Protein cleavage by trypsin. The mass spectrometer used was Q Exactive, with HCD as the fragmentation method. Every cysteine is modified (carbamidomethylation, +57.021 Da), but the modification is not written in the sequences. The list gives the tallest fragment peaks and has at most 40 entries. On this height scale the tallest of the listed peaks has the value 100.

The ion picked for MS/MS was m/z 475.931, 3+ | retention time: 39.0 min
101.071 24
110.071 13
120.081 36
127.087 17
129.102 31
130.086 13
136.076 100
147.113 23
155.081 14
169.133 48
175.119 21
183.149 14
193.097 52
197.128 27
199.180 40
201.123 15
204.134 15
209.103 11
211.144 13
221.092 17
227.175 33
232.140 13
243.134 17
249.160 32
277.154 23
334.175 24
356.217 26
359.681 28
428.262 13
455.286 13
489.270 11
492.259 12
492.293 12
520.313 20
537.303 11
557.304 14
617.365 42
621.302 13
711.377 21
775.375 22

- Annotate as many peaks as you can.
  175.119 y1 +R
232.140 y2 +G
492.259 y4 +M[Oxidation]L
621.302 y5 +E
359.681 y6²⁺ +P
775.375 y7 +G
227.175 b2 +IL
356.217 b3 +E
455.286 b4 +V
428.262 y4-CH4SO
557.304 y5-CH4SO
711.377 y7-CH4SO
199.180 a2

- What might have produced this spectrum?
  {"ILEVPVGPEM[Oxidation]LGR": 0.99}

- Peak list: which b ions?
  b2, b3 and b4.

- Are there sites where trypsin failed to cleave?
  Zero.